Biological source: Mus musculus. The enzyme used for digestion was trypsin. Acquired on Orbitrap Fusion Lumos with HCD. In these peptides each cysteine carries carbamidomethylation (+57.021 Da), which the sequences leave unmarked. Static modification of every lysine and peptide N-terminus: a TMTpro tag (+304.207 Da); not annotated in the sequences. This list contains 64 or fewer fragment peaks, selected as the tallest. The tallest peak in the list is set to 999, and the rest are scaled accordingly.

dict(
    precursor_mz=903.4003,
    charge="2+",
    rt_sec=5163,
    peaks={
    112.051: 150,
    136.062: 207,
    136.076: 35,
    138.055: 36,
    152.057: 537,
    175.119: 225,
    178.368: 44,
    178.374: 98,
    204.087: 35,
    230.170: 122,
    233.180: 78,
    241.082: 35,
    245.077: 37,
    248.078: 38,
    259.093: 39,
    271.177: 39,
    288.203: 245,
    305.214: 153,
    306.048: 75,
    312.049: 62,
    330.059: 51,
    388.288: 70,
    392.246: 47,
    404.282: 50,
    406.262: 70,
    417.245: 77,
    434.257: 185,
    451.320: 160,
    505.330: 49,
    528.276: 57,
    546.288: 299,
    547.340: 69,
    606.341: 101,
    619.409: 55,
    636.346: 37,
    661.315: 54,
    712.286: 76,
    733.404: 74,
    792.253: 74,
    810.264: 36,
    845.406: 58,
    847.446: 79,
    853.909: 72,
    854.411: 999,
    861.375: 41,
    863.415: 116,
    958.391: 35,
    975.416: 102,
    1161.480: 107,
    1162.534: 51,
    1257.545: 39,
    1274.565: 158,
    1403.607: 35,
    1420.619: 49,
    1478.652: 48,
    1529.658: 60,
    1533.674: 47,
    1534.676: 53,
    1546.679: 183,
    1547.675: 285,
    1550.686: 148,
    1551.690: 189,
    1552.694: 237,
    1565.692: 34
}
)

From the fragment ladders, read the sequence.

Precursor record: m/z 903.4003 | charge 2+ | neutral mass 1804.786 Da.

y series, read from the C-terminus, starting from water plus a proton (19.018):
y1 175.119: +156.101 = R
y2 288.203: +113.084 = L/I
y3 417.245: +129.042 = E
y4 546.288: +129.043 = E
y5 661.315: +115.027 = D
Gap between the last y ion and the whole peptide (MH+): 1144.48 = a gap that this step does not resolve

The b series goes from the N-terminus, and its starting value is a proton (1.007):
b1 434.257: +433.250 = E with the terminal +304.21
b2 547.340: +113.083 = L/I
b(n) 733.404: +186.064 = a gap, perhaps W, or A + D, or E + G
b(n) 847.446: +114.042 = N

Joining the ladders at b 847.446 and y 661.315: 298.04 = a gap that this step does not resolve

So far the sequence reads EL<gap 186.064>N<gap 298.04>DEELR, with masses in place of the unread parts. Leu and Ile weigh the same, so both are written L.

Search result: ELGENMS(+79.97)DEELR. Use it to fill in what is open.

186.064 = GE (calculated 186.064)
298.04 = MS(+79.97) (calculated 298.039)
Calculated mass 1804.788 Da; observed 1804.786 Da.

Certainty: almost certain
Peak annotations: 175.119 -> y1, 288.203 -> y2, 417.245 -> y3, 546.288 -> y4, 661.315 -> y5, 434.257 -> b1, 547.340 -> b2, 733.404 -> b4, 847.446 -> b5, 271.177 -> y2-NH3, 528.276 -> y4-H2O, 861.375 -> y7-H3PO4, 975.416 -> y8-H3PO4, 1161.480 -> y10-H3PO4, 1274.565 -> y11-H3PO4, 1162.534 -> b8-H3PO4, 1420.619 -> b10-H3PO4, 406.262 -> a1, 854.411 -> parent-H3PO4++, 241.082 -> int. EE-H2O, 245.077 -> int. DE, 259.093 -> int. EE, 305.214 -> intact tag